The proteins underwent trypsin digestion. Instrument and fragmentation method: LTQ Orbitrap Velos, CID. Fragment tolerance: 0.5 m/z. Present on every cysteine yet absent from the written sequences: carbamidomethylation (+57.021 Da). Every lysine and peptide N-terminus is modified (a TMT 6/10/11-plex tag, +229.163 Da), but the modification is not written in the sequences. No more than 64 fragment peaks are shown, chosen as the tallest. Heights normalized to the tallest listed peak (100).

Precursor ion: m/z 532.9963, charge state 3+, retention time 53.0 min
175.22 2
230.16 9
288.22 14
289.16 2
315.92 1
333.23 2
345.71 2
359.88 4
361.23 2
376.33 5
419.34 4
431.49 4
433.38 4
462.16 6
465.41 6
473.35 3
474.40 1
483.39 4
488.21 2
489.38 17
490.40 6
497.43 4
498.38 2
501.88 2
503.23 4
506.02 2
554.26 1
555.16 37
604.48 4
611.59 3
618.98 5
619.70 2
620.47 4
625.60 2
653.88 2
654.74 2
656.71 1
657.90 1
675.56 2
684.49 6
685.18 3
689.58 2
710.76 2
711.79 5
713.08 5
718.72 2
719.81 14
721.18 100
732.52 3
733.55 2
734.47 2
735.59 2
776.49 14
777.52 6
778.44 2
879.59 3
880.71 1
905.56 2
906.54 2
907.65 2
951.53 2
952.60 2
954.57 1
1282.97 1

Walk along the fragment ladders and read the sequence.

Precursor m/z 532.9963 at 3+ works out to 1595.967 Da neutral mass.

The y-ion series, read from the C-terminus, with a start of 19.018 (water plus a proton):
y1 376.33: +357.31 = K(+229.16)
y2 489.38: +113.05 = L/I
y3 604.48: +115.10 = D
y4 675.56: +71.08 = A
y5 732.52: +56.96 = G
y6 879.59: +147.07 = F
Last y ion to MH+: 717.38 = possibly K(+229.16) + M, after taking off the terminal +229.16 (order not shown)

Result: {717.38}FGADLK, incomplete where a mass is shown. Leu and Ile weigh the same, so both are written L.

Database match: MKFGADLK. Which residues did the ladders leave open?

(tmt)-MK(tmt) weighs 717.461, for the gap of 717.38.
Whole peptide: calculated 1595.968 Da, measured 1595.967.

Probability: 99%
Peaks accounted for: {"y1": 376.33, "y2": 489.38, "y3": 604.48, "y4": 675.56, "y5": 732.52, "y6": 879.59, "y7^2": 618.98, "b2^2": 359.88, "b3^2": 433.38, "b4^2": 462.16, "b5^2": 497.43, "b6^2": 555.16, "b7^2": 611.59, "y6-H2O^2": 431.49, "a1": 333.23, "y2 iso1": 490.40, "y6 iso1": 880.71}